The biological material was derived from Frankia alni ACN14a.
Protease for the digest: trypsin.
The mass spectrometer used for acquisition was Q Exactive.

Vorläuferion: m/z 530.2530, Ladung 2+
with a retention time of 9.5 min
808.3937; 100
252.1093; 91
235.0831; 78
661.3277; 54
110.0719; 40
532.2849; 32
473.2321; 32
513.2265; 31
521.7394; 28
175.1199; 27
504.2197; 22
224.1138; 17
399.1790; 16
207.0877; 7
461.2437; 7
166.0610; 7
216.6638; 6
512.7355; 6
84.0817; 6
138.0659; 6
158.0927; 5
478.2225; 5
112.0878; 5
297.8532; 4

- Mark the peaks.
  110.0719  immonium H
112.0878  immonium R-NH3
158.0927  y1-NH3
175.1199  y1
224.1138  a2
235.0831  b2-NH3
252.1093  b2
399.1790  b3
461.2437  y4
473.2321  y8^2+
521.7394  precursor-NH3^2+
532.2849  y5
661.3277  y6
808.3937  y7

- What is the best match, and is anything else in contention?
  NHFEAQASR
Match probability: 99%

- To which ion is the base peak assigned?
  m/z 808.3937 is assigned as y7, that is, the last 7 residues (FEAQASR), charge 1+.